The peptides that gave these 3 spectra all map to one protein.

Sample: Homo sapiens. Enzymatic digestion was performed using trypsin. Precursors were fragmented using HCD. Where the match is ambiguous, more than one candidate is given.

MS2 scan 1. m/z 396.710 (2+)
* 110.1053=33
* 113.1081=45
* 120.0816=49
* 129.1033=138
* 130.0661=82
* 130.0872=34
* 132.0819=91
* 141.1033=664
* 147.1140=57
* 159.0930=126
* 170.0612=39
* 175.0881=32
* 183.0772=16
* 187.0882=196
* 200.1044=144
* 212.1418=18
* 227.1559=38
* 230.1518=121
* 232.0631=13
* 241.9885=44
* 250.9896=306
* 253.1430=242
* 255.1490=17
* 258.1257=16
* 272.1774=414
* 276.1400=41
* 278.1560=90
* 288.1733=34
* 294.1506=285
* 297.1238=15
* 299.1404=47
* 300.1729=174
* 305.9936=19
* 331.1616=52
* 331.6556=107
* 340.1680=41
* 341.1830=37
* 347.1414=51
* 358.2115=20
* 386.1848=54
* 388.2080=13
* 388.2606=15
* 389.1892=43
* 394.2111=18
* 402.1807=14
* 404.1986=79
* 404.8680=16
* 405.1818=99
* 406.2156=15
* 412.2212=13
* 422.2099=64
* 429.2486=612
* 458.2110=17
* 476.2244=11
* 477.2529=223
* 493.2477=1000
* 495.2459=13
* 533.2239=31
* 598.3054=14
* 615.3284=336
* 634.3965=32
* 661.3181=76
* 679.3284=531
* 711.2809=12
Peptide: LWAQM(ox)K - almost certain, 99%
Peak assignments:
mz,ion
129.1033,y1-H2O
130.0872,y1-NH3
147.1140,y1
159.0930,Imm-W
200.1044,int. AQ
230.1518,y2-CH4SO
258.1257,int. WA
272.1774,a2
276.1400,y2-H2O
294.1506,y2
300.1729,b2
331.6556,y5-NH3++
340.1680,y5++
347.1414,int. AQM(ox)
358.2115,y3-CH4SO
386.1848,int. WAQ
404.1986,y3-H2O
405.1818,y3-NH3
422.2099,y3
429.2486,y4-CH4SO
476.2244,y4-NH3
493.2477,y4
533.2239,int. WAQM(ox)
615.3284,y5-CH4SO
679.3284,y5

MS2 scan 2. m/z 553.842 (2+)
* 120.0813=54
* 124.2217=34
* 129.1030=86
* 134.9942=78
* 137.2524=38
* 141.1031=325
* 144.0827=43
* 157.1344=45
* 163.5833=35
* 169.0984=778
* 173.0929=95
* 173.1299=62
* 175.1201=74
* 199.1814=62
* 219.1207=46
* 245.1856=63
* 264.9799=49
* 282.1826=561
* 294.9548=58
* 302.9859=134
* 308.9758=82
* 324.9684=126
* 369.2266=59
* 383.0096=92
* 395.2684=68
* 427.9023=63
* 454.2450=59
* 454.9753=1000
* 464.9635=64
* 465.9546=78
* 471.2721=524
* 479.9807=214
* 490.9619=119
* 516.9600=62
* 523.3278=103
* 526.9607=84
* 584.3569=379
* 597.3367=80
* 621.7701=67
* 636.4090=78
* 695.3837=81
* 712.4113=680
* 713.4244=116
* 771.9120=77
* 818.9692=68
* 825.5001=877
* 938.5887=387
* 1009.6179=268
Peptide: PAILQLPQAR - almost certain, 99%
Peak assignments:
mz,ion
141.1031,a2
169.0984,b2
175.1201,y1
282.1826,b3
395.2684,b4
454.2450,y4-NH3
471.2721,y4
523.3278,b5
584.3569,y5
636.4090,b6
695.3837,y6-NH3
712.4113,y6
825.5001,y7
938.5887,y8
1009.6179,y9

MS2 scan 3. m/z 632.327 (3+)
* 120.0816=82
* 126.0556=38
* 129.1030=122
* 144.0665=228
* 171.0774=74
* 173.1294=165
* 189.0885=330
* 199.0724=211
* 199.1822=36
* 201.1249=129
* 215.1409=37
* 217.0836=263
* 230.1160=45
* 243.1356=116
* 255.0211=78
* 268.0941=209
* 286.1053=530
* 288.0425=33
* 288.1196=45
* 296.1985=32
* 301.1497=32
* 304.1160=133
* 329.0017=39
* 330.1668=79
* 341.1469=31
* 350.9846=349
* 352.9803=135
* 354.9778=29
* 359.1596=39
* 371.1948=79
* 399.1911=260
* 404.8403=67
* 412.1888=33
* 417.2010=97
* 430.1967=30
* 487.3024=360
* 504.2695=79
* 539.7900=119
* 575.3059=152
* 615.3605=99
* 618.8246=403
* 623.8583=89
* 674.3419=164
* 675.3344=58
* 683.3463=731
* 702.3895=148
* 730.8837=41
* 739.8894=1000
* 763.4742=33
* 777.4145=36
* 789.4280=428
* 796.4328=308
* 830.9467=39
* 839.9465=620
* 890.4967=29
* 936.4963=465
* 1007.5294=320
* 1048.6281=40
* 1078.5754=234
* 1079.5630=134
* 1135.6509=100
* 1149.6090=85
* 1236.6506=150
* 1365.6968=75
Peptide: N(deam)TSLIESAAAFSSQPSRK - almost certain, 99%
Peak assignments:
mz,ion
120.0816,Imm-F
129.1030,y1-H2O
173.1294,int. SL-CO
189.0885,a2
199.0724,b2-H2O
201.1249,int. SL
215.1409,int. IE-CO
217.0836,b2
230.1160,int. SAA
243.1356,int. IE
286.1053,b3-H2O
288.1196,int. ESA
304.1160,b3
330.1668,int. IES
359.1596,int. ESAA
399.1911,b4-H2O
417.2010,b4
487.3024,y4
504.2695,y9++
539.7900,y10++
575.3059,y11++
615.3605,y5
618.8246,y12++
674.3419,y13-H2O++
683.3463,y13++
702.3895,y6
730.8837,y14-H2O++
739.8894,y14++
789.4280,y7
796.4328,y15++
830.9467,y16-H2O++
839.9465,y16++
936.4963,y8
1007.5294,y9
1078.5754,y10
1149.6090,y11
1236.6506,y12
1365.6968,y13

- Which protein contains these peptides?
  Ran-binding protein 3-like (RANBP3L, Q86VV4).

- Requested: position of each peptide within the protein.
  PAILQLPQAR (125-134), NTSLIESAAAFSSQPSRK (264-281), LWAQMK (357-362).

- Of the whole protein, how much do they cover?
  In residues: 34 of 465, or 7%.